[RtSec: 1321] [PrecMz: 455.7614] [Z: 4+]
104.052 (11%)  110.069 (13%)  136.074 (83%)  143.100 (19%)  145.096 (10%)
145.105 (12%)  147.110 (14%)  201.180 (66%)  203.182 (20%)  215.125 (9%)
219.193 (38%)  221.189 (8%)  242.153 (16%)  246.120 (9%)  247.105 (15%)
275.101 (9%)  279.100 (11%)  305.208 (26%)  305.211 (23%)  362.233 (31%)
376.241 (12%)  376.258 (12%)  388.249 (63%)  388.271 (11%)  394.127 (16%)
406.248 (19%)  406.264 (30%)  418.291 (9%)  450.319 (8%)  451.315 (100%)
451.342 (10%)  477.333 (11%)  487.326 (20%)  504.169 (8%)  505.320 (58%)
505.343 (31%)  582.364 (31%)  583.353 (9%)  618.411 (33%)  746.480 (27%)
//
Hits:
* [+304.2054]-TVLQYDDVMK[+304.2054] - 0.99
Mass error: +8.4 ppm; Explained intensity: 49%; Order not fixed by the main ion series: Y5-V8
Ions assigned:
104.052,Imm-M
136.074,Imm-Y
242.153,int(LQ)
279.100,int(YD)
305.211,cleaved tag
394.127,int(YDD)
406.264,b1
451.315,y1
477.333,a2
487.326,b2-18
505.320,b2
582.364,y2
618.411,b3
746.480,b4

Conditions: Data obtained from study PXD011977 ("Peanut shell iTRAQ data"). Organism of origin: Arachis hypogaea. Peptides were produced with trypsin as the protease. Instrument used: TripleTOF 5600.